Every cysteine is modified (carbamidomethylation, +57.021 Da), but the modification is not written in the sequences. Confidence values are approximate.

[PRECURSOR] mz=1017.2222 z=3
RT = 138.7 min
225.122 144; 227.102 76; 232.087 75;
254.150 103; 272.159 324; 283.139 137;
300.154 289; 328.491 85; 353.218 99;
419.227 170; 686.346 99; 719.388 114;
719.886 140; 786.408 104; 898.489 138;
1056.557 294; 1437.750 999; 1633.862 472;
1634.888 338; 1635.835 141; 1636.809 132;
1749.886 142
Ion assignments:
y5	686.346
y7	898.489
y9	1056.557
y13	1437.750
y13++	719.388
y15	1633.862
b3	272.159
b4	419.227
b3-H2O	254.150
internal-PGQ	283.139
y13++ isotope	719.886
Ranked matches:
* TAVFVLSTLQQIDPVPGQVSALVLCHTR (90%)
Formula: C136H225N37O40S; Calculated monoisotopic mass: 3048.6430 Da; Mass error: +0.6 ppm; Intensity explained: 65%; Observed mass: 3048.645 Da

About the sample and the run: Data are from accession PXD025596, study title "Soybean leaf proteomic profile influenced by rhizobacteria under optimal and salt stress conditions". The specimen is from Glycine max. Experimental condition: material: leaf; setting: growth chamber, vermiculite; time: 28 days after planting. The proteins had been digested by trypsin. Instrument used: Q Exactive HF.